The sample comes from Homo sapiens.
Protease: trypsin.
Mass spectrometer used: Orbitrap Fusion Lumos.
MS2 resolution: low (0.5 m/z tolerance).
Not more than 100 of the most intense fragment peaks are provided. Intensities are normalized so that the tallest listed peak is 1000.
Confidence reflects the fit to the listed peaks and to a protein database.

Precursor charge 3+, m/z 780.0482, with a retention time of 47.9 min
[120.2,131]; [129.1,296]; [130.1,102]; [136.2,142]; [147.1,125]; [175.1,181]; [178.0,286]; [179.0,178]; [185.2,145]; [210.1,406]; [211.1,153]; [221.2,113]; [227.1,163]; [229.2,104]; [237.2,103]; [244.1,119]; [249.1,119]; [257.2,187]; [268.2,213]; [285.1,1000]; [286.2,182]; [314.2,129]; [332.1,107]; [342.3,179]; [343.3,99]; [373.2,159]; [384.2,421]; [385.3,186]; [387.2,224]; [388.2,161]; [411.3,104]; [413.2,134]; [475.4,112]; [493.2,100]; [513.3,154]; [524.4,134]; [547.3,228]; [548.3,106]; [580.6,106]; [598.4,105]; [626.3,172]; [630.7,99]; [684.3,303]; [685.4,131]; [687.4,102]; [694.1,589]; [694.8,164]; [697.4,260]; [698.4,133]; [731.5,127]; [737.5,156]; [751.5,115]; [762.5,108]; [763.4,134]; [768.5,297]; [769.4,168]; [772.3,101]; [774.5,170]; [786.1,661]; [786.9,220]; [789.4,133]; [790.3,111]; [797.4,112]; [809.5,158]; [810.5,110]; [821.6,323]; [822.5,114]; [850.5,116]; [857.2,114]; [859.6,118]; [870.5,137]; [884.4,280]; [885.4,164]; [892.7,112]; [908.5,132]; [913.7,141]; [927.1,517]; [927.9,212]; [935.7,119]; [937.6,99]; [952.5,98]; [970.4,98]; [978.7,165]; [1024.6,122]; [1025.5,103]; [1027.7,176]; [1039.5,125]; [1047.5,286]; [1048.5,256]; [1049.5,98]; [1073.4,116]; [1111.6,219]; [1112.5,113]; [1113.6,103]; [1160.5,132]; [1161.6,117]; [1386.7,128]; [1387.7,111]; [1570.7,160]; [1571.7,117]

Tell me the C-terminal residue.
R = arginine.

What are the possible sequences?
FHVELAAPSPELYSLHC[Carbamidomethyl]PDR
Certainty: 0.99

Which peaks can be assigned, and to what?
b2 = 285.1 | y13²⁺ = 786.1 | y11²⁺ = 694.1 | b3 = 384.2 | y14²⁺ = 821.6 | y5 = 684.3 | b7 = 768.5 | y8 = 1047.5 | y7 = 884.4 | b6 = 697.4 | y4 = 547.3 | y3 = 387.2 | a2 or b4²⁺ = 257.2 | y1 = 175.1 | y18²⁺ = 1027.7 | b5 = 626.3 | b7 13C = 769.4 | y7 13C = 885.4 | y13 = 1570.7 | y12²⁺ = 737.5 | b4 = 513.3 | immonium Y = 136.2 | y16²⁺ = 913.7 | y8²⁺ or y13³⁺ = 524.4 | b6 13C = 698.4 | y9 = 1160.5 | y5 13C = 685.4 | y11 = 1386.7 | y9 13C = 1161.6 | y13 13C = 1571.7 | y15²⁺ = 857.2 | y6 = 797.4 | y11 13C = 1387.7 | b14-H2O²⁺ = 762.5 | y4 13C = 548.3 | a5 or b16³⁺ = 598.4 | b9 = 952.5

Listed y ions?
y1, y3, y4, y5, y6, y7, y8, y9, y11, y12, y13, y14, y15, y16 and y18.

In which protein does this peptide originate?
Multiple epidermal growth factor-like domains protein 8 (MEGF8, Q7Z7M0), residues 1694 to 1713.

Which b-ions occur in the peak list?
b2, b3, b4, b5, b6, b7 and b9.